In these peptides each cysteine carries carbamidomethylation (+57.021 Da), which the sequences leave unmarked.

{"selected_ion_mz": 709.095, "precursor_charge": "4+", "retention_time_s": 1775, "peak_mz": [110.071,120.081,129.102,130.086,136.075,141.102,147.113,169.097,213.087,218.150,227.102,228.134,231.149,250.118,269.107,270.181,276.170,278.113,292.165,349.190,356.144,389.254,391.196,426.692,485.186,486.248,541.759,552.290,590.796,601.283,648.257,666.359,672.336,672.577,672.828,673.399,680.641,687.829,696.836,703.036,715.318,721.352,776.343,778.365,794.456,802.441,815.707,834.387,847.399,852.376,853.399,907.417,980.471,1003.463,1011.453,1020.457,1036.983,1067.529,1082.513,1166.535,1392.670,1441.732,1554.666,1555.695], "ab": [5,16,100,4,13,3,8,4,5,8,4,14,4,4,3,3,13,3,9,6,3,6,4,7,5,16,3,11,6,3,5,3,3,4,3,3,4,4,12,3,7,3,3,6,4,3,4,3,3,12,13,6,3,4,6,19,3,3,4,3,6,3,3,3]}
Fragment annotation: imm H (110.071), imm F (120.081), y1-H2O (129.102), y1-NH3 (130.086), imm Y (136.075), y1 (147.113), int. PD (213.087), y2 (218.150), int. PE (227.102), int. LN (228.134), int. NY-CO (250.118), int. HM (269.107), b2 (276.170), int. NY (278.113), int. YK (292.165), y3 (349.190), int. PEE (356.144), b3 (389.254), int. LNY (391.196), y7^2 (426.692), int. PEEE (485.186), y4 (486.248), y10^2 (590.796), b5 (666.359), y17^3 (680.641), y12-H2O^2 (687.829), y12^2 (696.836), y6 (715.318), b11^2 (721.352), y13^2 (778.365), b6 (794.456), y20^3 (815.707), y7 (852.376), y21^3 (853.399), y15^2 (907.417), y8 (980.471), y17-H2O^2 (1011.453), y17^2 (1020.457), y12 (1392.670)
Best match: FKLNYKPEEEYPDLSKHNN(deam)HMAK (confidence 90%) or FKLNYKPEEEYPDLSKHN(deam)NHMAK (confidence 10%)
Theoretical neutral mass: 2832.3541 Da
Intensity explained: 81%
Bonds covered: 15 of 22
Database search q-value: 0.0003
Protein match: Creatine kinase M-type (CKM, P06732)
Taxon: Homo sapiens
Neutral mass: 2832.351 Da

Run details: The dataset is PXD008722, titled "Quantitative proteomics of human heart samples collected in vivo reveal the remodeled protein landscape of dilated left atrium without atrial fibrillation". Sample organism: Homo sapiens. Sample conditions: material: right atrium biopsy; clinical group: mitral valve regurgitation; fraction: 3. Protease for the digest: trypsin. Spectra were recorded on Q Exactive using HCD fragmentation.